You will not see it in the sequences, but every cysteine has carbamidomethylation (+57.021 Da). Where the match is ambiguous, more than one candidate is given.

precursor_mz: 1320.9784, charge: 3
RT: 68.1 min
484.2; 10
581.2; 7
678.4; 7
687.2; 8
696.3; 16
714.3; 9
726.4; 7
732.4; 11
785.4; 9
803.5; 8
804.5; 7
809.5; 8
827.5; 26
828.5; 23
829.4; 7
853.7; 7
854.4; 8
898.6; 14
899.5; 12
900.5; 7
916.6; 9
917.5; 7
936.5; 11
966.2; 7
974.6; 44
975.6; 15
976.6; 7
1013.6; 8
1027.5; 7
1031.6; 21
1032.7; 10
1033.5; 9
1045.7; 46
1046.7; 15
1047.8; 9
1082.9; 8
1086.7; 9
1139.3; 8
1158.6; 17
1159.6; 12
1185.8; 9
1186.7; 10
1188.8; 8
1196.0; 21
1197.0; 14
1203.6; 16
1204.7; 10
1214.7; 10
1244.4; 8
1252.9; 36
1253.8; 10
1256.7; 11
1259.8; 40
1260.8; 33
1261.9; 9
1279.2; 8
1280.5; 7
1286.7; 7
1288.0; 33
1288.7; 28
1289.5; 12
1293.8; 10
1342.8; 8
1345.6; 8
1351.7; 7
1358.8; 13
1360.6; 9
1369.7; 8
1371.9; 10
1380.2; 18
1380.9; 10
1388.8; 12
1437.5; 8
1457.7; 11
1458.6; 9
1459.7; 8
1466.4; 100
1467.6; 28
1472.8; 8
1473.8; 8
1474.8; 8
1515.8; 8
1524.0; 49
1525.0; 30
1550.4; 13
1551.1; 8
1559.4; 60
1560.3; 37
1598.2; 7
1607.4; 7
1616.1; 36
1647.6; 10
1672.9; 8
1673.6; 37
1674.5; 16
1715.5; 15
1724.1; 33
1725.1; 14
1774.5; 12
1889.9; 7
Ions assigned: 484.2 is y4 | 726.4 is y6 +NQ | 827.5 is y7 +T | 974.6 is y8 +F | 1045.7 is y9 +A | 1158.6 is y10 +L | 1259.8 is y11 +T | 1358.8 is y12 +V | 1472.8 is y13 +N | 1196.0 is y22++ | 1288.0 is y24++ +AL | 1380.2 is y26++ +LA | 1437.5 is y27++ +D | 1672.9 is y32++ | 732.4 is b7 | 916.6 is b9 +LA | 1031.6 is b10 +D | 1203.6 is b12 +GD | 1351.7 is b27++ | 809.5 is y7-H2O | 1027.5 is y9-H2O | 898.6 is b9-H2O | 1013.6 is b10-H2O | 1369.7 is b14-H2O | 1342.8 is b27-H2O++ | 1288.7 is a13 | 917.5 is b9 13C | 975.6 is y8 13C | 1032.7 is b10 13C | 1046.7 is y9 13C | 1159.6 is y10 13C | 1204.7 is b12 13C | 1260.8 is y11 13C | 1473.8 is y13 13C
Possible identities: {"IATETTDLADGDLAALNNSFGFGGHNVTLAFTNQHATR": "99%"}
Modified residues: none | Matched intensity: 36% | Bonds covered: 17 of 37

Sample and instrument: The sample comes from Cutibacterium granulosum DSM 20700. Protein digestion was performed with trypsin. Data were collected with CID fragmentation on Orbitrap Fusion Lumos. Fragment masses are of low resolution, good to about 0.5 m/z.